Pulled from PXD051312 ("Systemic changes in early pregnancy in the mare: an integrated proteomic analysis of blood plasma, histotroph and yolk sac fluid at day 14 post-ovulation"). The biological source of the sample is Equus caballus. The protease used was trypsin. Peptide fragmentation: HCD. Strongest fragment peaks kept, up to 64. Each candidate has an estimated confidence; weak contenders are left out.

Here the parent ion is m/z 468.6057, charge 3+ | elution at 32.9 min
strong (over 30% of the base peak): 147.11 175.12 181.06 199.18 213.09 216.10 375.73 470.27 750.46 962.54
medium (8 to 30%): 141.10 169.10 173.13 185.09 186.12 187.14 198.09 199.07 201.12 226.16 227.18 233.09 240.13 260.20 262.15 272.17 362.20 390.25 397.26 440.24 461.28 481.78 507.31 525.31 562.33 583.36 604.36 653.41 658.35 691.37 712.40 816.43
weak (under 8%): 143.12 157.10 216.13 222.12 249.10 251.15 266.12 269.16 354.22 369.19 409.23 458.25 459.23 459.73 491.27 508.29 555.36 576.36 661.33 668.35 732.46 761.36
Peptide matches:
* IISQPDPKQHLK [99%]
Mods: none | Monoisotopic mass: 1402.7932 Da | Intensity explained: 39% | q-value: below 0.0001 | From protein: Glycogen debranching enzyme (AGL, A8BQB4) | Species: Equus caballus | Order not shown by the fragments: S3-Q4, P5-D6
Fragment annotation: 147.11 y1, 199.18 a2, 227.18 b2, 260.20 y2, 354.22 int PKQ, 375.73 y6^2, 397.26 y3, 481.78 y8^2, 491.27 int PKQH, 507.31 y4-H2O, 508.29 y4-NH3, 525.31 y4, 604.36 int PKQHL, 653.41 y5, 750.46 y6, 962.54 y8